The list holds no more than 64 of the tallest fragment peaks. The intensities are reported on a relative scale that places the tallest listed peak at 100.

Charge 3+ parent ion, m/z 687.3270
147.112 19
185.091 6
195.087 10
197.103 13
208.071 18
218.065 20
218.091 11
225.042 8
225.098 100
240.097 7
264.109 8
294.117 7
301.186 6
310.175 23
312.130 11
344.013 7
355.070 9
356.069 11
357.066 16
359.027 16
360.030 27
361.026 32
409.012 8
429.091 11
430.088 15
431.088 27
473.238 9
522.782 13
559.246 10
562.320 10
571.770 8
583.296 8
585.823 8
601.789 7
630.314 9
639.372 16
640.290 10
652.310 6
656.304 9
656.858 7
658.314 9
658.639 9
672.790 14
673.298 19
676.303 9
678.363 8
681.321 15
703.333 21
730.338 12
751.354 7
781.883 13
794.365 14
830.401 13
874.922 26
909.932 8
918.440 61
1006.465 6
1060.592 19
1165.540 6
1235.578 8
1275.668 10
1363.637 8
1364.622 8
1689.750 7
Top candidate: SHSGEFRQGMISAAQYYK [99%]
Chemical formula: C90H134N26O28S
Mass error: +0.5 ppm
Bonds covered: 10 of 17
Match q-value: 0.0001
Source protein: E3 ubiquitin-protein ligase ZNF598 (Znf598, Q80YR4)
Residues: 784-801
Species: Mus musculus
Neutral mass: 2058.959 Da
Order not fixed by the main ion series: G4-E5, F6-M10, S12-A14
Fragment assignments: 147.112 is y1+, 310.175 is y2+, 473.238 is y3+, 830.401 is y7+, 781.883 is y13++, 874.922 is y15++, 918.440 is y16++, 658.314 is y17+++, 225.098 is b2+, 312.130 is b3+, 559.246 is b10++, 730.338 is b14++, 794.365 is b15++, 909.932 is y16-NH3++, 294.117 is b3-H2O+, 197.103 is a2+, 681.321 is parent-H2O+++

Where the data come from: The sample derives from Mus musculus. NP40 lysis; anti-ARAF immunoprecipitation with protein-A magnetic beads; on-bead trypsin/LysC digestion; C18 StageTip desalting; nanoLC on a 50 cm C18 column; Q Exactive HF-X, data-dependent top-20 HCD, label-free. The digest was prepared with trypsin. The peptide ions were fragmented by HCD; the mass spectrometer was Q Exactive HF-X.